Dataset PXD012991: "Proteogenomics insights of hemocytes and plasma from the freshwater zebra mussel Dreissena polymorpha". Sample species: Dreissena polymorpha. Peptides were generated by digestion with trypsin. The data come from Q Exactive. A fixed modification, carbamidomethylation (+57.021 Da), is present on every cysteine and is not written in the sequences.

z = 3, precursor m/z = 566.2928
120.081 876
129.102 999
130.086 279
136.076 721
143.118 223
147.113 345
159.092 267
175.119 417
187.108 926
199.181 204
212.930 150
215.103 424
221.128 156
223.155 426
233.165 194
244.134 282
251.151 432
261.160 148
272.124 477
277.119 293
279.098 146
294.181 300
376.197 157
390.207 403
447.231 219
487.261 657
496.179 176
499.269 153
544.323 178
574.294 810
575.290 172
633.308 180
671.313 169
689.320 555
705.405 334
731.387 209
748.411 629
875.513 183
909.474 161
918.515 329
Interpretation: LKFEIYDVDSPSQR
Assignment confidence: strong
Modified residues: none
Formula: C76H117N19O25
Calculated monoisotopic mass: 1695.8468 Da
Precursor mass error: +5.8 ppm
Organism: Dreissena polymorpha
Order taken from the database: L1-D7, S12-Q13
Explained peaks:
120.08  imm(F)
136.08  imm(Y)
175.12  y1
244.13  y4²⁺
272.12  internal SPS
390.21  y3
487.26  y4
574.29  y5
671.31  y6-H2O
689.32  y6
909.47  b7